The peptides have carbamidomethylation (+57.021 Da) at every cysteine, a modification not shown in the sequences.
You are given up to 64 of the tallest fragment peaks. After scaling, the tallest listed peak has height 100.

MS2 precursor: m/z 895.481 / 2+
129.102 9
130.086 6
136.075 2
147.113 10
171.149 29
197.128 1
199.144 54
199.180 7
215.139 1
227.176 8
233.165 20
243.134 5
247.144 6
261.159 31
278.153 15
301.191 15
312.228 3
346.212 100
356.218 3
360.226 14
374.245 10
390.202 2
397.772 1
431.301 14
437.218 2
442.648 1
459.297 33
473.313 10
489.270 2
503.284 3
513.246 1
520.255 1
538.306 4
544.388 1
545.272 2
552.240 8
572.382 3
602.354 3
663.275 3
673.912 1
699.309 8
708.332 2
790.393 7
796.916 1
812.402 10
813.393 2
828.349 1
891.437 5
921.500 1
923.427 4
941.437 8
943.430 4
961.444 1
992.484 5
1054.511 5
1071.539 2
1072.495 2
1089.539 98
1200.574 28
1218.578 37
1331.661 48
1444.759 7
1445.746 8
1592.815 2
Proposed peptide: VVFLIEPTTHDFIMK (secure)
PTMs: none; Molecular formula: C85H132N18O22S; Monoisotopic mass: 1788.9484 Da; Intensity explained: 88%; Bond coverage: 11 of 14; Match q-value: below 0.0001; Organism: Nitrososphaera viennensis; Measured neutral mass: 1788.947 Da; Stretches of unproven order: H10-D11, F12-I13
Fragment assignments: 129.102 (y1-H2O), 130.086 (y1-NH3), 147.113 (y1), 171.149 (a2), 199.144 (b2), 199.180 (LI-CO internal), 215.139 (IE-CO internal), 227.176 (LI internal), 233.165 (FL-CO internal), 243.134 (IE internal), 247.144 (VF internal), 261.159 (FL internal), 278.153 (y2), 346.212 (b3), 356.218 (LIE internal), 360.226 (VFL internal), 374.245 (FLI internal), 431.301 (a4), 437.218 (y7-H2O²⁺), 459.297 (b4), 473.313 (VFLI internal), 503.284 (FLIE internal), 513.246 (HDFI internal), 538.306 (y4), 544.388 (a5), 545.272 (y9²⁺), 552.240 (PTTHD internal), 572.382 (b5), 699.309 (PTTHDF internal), 790.393 (y6), 891.437 (y7), 992.484 (y8), 1071.539 (y9-H2O), 1089.539 (y9), 1200.574 (y10-H2O), 1218.578 (y10), 1331.661 (y11), 1444.759 (y12)

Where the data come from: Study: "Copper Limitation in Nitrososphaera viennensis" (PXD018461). Sample source (organism): Nitrososphaera viennensis EN76. Recorded for this sample: strain: EN76; material: cells; treatment: copper limitation (TETA chelator); time: 13 days; extract: TRIzol protein extract. Protease used: trypsin. The data come from Q Exactive Plus. The software merged each recognised isotope cluster into one peak at charge 1.